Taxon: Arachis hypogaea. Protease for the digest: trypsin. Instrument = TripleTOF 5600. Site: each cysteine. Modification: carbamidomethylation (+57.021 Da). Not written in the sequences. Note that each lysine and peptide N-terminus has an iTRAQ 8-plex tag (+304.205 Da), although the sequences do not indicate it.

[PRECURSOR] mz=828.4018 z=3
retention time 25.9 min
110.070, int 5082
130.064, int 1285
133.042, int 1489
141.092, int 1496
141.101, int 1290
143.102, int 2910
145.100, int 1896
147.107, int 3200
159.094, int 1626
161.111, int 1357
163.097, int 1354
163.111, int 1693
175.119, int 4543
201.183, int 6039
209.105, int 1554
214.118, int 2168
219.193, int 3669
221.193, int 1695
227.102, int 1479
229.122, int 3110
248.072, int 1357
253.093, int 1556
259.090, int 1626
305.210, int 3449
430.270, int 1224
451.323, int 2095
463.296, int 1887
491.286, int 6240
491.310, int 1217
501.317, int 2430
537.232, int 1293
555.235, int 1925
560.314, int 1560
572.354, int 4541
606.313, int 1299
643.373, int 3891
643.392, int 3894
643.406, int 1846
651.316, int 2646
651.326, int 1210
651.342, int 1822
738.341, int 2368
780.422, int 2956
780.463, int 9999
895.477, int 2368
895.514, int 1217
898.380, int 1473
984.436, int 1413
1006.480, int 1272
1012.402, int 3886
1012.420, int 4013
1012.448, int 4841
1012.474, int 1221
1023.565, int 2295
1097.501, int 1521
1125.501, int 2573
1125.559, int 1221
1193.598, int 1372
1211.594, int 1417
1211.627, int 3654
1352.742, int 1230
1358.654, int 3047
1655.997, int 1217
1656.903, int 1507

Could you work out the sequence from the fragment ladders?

The uncharged mass of the precursor at m/z 828.4018 (3+) is 2482.184 Da.

y ions in order from the C-terminus, measured from water plus a proton (19.018):
y1 175.119: +156.101 = R
y(n) 430.270: +255.151 = possibly R + V
y(n) 501.317: +71.047 = A
y(n) 572.354: +71.037 = A
y(n) 643.392: +71.038 = A
y(n) 780.463: +137.071 = H
y(n) 895.477: +115.014 = D
y(n) 1211.627: +316.150 = possibly C(+57.02) + R
The whole peptide (MH+) lies 1271.56 above the last y ion, matching an unread stretch

Reading the b ions from the N-terminus, with a proton (1.007) as the start:
b1 491.286: +490.279 = W with the terminal +304.21
b2 651.326: +160.040 = C(+57.02)
b3 738.341: +87.015 = S
b4 898.380: +160.039 = C(+57.02)
b5 1012.420: +114.040 = N
b6 1125.501: +113.081 = L/I

Across the two ladders, b 1125.501 to the complement of y 1211.627: 147.07 = F

Partial sequence: WCSCNLF(316.150 Da)DHAAA(255.151 Da)R. Each L may be isoleucine.

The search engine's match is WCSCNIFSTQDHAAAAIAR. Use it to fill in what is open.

316.150 Da is STQ, whose residues add up to 316.138.
255.151 Da is AIA, whose residues add up to 255.158.
Whole peptide: calculated 2482.179 Da, measured 2482.184.

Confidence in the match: 0.99
What each peak is:
mz,ion
110.070,H immonium
133.042,C(cam) immonium
159.094,W immonium
175.119,y1+
214.118,int(AAA)
430.270,y4+
463.296,a1+
491.286,b1+
501.317,y5+
572.354,y6+
606.313,y12++
643.392,y7+
651.326,b2+
738.341,b3+
780.463,y8+
895.477,y9+
898.380,b4+
984.436,a5+
1012.420,b5+
1125.501,b6+
1193.598,y12-H2O+
1211.627,y12+